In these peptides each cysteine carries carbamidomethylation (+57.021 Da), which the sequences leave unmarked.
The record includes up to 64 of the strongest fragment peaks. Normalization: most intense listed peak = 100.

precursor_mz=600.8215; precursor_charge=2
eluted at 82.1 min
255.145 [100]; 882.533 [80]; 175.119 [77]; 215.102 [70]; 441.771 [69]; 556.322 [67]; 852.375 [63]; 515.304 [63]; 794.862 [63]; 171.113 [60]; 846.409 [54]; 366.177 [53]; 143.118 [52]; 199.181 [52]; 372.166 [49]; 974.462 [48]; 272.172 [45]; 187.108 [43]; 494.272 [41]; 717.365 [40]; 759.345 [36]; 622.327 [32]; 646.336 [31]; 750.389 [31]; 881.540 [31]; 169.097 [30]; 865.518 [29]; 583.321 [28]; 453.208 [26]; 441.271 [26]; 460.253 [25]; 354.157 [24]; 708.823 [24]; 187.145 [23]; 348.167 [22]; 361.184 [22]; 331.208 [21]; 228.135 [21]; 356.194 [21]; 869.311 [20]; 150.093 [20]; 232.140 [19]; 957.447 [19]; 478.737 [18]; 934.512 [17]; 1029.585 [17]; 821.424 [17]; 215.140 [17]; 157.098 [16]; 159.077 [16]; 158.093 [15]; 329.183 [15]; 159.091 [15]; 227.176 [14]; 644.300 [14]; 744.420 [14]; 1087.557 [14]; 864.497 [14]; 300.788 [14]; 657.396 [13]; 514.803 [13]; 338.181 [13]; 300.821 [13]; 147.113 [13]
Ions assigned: 175.119 = y1 +R, 232.140 = y2 +G, 361.184 = y3 +E, 460.253 = y4 +V, 646.336 = y5 +W, 717.365 = y6 +A, 846.409 = y7 +E, 974.462 = y8 +Q, 1087.557 = y9 +L, 227.176 = b2 +IL, 158.093 = y1-17, 957.447 = y8-17, 478.737 = y8-18^2, 199.181 = a2, 159.091 = W immonium
Best candidate: ILQEAWVEGR (0.99)
Modified residues: none
Calculated monoisotopic mass: 1199.6299 Da
Precursor mass error: -1.2 ppm
Cleavages seen: 9 of 9
Species: Rattus norvegicus
Neutral mass: 1199.628 Da

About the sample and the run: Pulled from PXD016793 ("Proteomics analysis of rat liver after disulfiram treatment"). The specimen is from Rattus norvegicus. Experimental condition: strain: Sprague-Dawley; material: liver; treatment: none (standard diet alone); dose: 0 mg/kg body weight; medium: standard diet; time: 12 weeks. Digest: trypsin. Acquisition details: instrument Q Exactive, fragmentation HCD.